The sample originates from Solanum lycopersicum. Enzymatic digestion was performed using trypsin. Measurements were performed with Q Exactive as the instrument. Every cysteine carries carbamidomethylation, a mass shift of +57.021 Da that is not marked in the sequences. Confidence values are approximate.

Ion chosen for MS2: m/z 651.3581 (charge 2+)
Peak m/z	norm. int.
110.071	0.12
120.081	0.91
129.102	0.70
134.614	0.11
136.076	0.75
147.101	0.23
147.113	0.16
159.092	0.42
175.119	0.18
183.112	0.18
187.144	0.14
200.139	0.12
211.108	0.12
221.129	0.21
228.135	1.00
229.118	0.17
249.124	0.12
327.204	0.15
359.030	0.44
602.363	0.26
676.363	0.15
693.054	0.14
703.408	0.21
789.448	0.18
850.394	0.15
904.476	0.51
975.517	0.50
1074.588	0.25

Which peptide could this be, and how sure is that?
LNVADIEATLSR, near certain

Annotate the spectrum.
* 175.119 = y1
* 200.139 = a2
* 211.108 = b2-NH3
* 228.135 = b2
* 327.204 = b3
* 676.363 = y6
* 789.448 = y7
* 904.476 = y8
* 975.517 = y9
* 1074.588 = y10

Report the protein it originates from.
J domain-containing protein (LOC101245533, A0A3Q7JYD0), residues 271 to 282.

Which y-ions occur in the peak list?
y1, y6, y7, y8, y9 and y10.

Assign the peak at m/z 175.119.
The ion y1 gives the peak at m/z 175.119; it corresponds to the last residue (R), charge 1+.

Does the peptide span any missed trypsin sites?
No site was missed.